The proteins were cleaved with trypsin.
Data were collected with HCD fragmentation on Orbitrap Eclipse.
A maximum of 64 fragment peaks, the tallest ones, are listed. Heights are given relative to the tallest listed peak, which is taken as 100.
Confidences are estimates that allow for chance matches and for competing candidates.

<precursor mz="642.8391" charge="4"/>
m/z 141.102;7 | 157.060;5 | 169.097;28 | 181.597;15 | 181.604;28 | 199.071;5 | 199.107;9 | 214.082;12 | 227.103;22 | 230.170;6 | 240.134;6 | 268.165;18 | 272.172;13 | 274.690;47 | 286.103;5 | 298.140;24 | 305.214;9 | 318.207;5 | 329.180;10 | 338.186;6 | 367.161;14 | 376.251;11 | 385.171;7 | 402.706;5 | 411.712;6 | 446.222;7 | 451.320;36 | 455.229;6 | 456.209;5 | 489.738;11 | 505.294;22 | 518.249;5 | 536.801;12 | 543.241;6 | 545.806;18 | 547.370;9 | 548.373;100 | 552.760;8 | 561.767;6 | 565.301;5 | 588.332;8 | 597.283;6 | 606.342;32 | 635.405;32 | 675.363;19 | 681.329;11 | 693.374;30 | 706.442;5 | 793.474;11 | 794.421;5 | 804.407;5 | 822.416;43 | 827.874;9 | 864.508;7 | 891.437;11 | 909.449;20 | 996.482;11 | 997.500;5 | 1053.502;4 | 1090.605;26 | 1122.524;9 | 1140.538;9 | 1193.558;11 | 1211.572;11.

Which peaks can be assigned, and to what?
451.320 y1 +K(+304.21), 548.373 y2 +P, 274.690 y2^2, 635.405 y3 +S, 318.207 y3^2, 706.442 y4 +A, 793.474 y5 +S, 864.508 y6 +A, 1090.605 y8 +PE, 545.806 y8^2, 376.251 b1 +(+304.21)-A, 505.294 b2 +E, 606.342 b3 +T, 693.374 b4 +S, 822.416 b5 +E, 909.449 b6 +S, 996.482 b7 +S, 1053.502 b8 +G, 1140.538 b9 +S, 1211.572 b10 +A, 536.801 y8-H2O^2, 588.332 b3-H2O, 675.363 b4-H2O, 804.407 b5-H2O, 891.437 b6-H2O, 1122.524 b9-H2O, 1193.558 b10-H2O, 794.421 a5, 141.102 internal-AP-CO, 169.097 internal-AP, 199.107 internal-PE-CO, 227.103 internal-PE, 240.134 internal-APA, 268.165 internal-PAV, 298.140 internal-PEA, 385.171 internal-PEAS, 456.209 internal-PEASA, 543.241 internal-PEASAS, 565.301 internal-PAVPEA, 305.214 cleaved tag

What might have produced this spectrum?
  (+304.21)-AETSESSGSAPAVPEASASPK(+304.21) (secure, 99%)